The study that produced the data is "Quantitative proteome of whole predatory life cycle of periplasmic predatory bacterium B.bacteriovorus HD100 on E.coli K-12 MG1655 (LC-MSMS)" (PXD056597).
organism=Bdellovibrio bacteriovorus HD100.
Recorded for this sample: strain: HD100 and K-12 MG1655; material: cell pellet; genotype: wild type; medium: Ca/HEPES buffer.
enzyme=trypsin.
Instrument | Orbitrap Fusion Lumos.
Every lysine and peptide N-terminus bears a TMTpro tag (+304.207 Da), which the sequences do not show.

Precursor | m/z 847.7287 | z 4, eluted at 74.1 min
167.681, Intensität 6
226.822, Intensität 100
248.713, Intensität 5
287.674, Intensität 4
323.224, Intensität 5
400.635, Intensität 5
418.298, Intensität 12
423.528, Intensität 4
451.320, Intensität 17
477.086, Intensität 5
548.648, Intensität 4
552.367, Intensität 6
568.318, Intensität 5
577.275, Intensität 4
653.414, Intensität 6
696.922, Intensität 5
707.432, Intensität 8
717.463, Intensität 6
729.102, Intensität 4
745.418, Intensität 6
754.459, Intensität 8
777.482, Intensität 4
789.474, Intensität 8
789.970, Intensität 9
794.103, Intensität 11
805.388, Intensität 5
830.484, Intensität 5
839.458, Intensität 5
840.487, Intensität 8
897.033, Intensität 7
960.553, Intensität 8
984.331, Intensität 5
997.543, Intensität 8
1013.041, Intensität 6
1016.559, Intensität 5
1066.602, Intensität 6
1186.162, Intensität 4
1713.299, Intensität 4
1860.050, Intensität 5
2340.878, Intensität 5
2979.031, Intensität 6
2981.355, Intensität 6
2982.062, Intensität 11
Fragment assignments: y(1) = 451.320 | y(2) = 552.367 | y(3) = 653.414 | y(4) = 754.459 | y(6) = 997.543 | b(1) = 418.298 | b(3) = 717.463 | b(5) = 960.553 | b(6)^2 = 696.922 | b(8)^2 = 789.474 | b(12)-NH3^2 = 1016.559 | b(13)-H2O^2 = 1066.602 | b(8)^2 13C = 789.970
Peptide: IWLQDKNATLQETQINETTTK - confident
Formula: C131[13C]21H250N32[15N]6O47
Monoisotopic mass: 3386.8867 Da
Precursor mass error: -0.3 ppm
Cleavages seen: 10 of 20
Observed mass: 3386.886 Da